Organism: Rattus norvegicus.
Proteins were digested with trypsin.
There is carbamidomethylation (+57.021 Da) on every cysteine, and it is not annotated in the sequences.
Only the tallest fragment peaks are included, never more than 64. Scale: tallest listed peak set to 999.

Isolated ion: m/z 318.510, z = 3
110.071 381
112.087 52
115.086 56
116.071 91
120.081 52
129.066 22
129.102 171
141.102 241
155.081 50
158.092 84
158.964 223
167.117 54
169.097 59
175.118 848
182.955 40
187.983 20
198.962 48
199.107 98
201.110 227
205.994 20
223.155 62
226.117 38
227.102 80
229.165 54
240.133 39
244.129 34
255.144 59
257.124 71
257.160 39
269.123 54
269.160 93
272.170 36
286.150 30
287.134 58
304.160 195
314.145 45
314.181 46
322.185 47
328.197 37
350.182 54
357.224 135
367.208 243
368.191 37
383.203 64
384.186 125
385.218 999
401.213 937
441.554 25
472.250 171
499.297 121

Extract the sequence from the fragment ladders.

The 3+ precursor ion, m/z 318.510, has neutral mass 952.508 Da.

The y ladder begins at 19.018 (water plus a proton) and is read from the C-terminus:
y1 175.118: +156.100 = R
y2 304.160: +129.042 = E
y3 401.213: +97.053 = P
y4 472.250: +71.037 = A
Remaining mass between the last y ion and MH+: 481.27 = residues left unassigned

b series, reading in from the N-terminus, initial value a proton (1.007):
b ion 257.160: +256.153 = perhaps K + Q (order unknown)
b ion 328.197: +71.037 = A
b ion 385.218: +57.021 = G

Across the two ladders, b 385.218 to the complement of y 472.250: 97.05 = P

That gives [256.153]AGPAPER; these steps do not settle the rest.

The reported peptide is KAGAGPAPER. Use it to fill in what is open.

The gap of 256.153 is KAG, calculated 256.154.
Its calculated mass is 952.509 Da, and the precursor gives 952.508.

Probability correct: 99%
Peak labels: 112.087 [R-NH3 immonium] | 120.081 [b3-H2O++] | 129.066 [internal AG] | 141.102 [internal PA-CO] | 155.081 [internal GP] | 158.092 [y1-NH3+] | 169.097 [internal PA] | 175.118 [y1+] | 199.107 [internal PE-CO] | 201.110 [y3++] | 226.117 [internal AGP] | 227.102 [internal PE] | 229.165 [a3+] | 240.133 [b3-NH3+] | 257.124 [internal AGAG] | 257.160 [b3+] | 286.150 [y2-H2O+] | 287.134 [y2-NH3+] | 304.160 [y2+] | 328.197 [b4+] | 357.224 [a5+] | 367.208 [b5-H2O+] | 368.191 [b5-NH3+] | 383.203 [y3-H2O+] | 384.186 [y3-NH3+] | 385.218 [b5+] | 401.213 [y3+] | 472.250 [y4+]